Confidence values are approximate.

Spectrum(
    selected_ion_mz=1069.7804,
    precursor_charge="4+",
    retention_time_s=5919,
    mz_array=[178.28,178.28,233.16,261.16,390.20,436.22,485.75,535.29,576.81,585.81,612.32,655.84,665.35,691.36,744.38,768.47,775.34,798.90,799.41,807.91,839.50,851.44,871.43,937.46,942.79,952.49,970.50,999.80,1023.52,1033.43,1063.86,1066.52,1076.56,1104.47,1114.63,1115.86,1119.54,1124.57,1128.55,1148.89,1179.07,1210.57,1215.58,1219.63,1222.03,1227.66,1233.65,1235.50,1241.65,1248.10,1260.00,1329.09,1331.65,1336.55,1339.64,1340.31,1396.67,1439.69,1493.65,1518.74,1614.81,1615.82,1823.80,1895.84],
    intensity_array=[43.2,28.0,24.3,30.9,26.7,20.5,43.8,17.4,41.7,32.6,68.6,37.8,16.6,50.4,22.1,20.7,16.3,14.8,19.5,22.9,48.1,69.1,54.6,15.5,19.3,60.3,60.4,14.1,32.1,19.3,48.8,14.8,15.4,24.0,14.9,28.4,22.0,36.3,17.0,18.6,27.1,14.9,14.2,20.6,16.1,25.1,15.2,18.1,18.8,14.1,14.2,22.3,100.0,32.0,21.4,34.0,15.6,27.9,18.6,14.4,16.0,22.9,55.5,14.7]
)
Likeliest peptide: HGALDYTIVVTASASQPAPLLYLAPYAGVTMAEEFM(ox)YNGK
Estimated probability: 90%
Modifications: oxidation on M36
Error: +0.4 ppm
Explained intensity: 48%
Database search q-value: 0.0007
Species: Bacillus subtilis
Observed mass: 4275.092 Da
Residues the ladder does not order: H1-I8, S13-Q16, P17-A24, P25-V29, F35-K40
Fragment assignments: 436.22 -> b(8)^2+, 485.75 -> b(9)^2+, 535.29 -> b(10)^2+, 576.81 -> b(11)-H2O^2+, 585.81 -> b(11)^2+, 612.32 -> b(12)-H2O^2+, 655.84 -> b(13)-H2O^2+, 691.36 -> b(14)-H2O^2+, 775.34 -> y(6), 798.90 -> b(16)-H2O^2+, 799.41 -> b(16)-H2O^2+ iso1, 807.91 -> b(16)^2+, 871.43 -> b(8), 952.49 -> b(9)-H2O, 970.50 -> b(9), 1033.43 -> y(8), 1104.47 -> y(9), 1235.50 -> y(10), 1241.65 -> b(12), 1331.65 -> y(24)^2+, 1336.55 -> y(11), 1614.81 -> b(16), 1615.82 -> b(16) iso1, 1823.80 -> y(16)

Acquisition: Sample species: Bacillus subtilis subsp. subtilis str. 168. The sample: strain: 168; material: cells, soluble proteome; treatment: in-cell crosslinking with DSSO; extract: crosslinked peptides enriched by cation exchange and size exclusion chromatography. The enzyme used for digestion was trypsin. Acquisition instrument: Orbitrap Fusion Lumos.